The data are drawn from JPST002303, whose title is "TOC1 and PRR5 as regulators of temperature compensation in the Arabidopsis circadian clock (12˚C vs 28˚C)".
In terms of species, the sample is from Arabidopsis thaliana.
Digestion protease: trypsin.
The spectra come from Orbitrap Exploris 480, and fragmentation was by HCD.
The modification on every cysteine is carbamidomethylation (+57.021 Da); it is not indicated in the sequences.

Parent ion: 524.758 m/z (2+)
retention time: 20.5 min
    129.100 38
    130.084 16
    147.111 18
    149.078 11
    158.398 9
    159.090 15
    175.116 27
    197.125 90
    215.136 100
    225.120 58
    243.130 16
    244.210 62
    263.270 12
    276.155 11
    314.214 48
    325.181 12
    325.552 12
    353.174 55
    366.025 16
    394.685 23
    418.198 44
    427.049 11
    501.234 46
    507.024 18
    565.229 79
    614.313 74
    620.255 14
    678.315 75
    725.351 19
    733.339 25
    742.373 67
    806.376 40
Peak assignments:
175.116 y1 +R
418.198 y3 +NE
565.229 y4 +M[Oxidation]
678.315 y5 +I
806.376 y6 +Q
243.130 b2 +EL
501.234 y4-CH4SO
614.313 y5-CH4SO
742.373 y6-CH4SO
394.685 y6-H2O++
225.120 b2-H2O
353.174 b3-H2O
215.136 a2
Rank 1: ELQIM[Oxidation]NER (prob. 0.99)
Mods: oxidation on M5; Formula: C42H73N13O16S; Monoisotopic mass: 1047.5019 Da; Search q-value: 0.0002; Neutral mass: 1047.501 Da; Order not shown by the fragments: E1-L2, N6-E7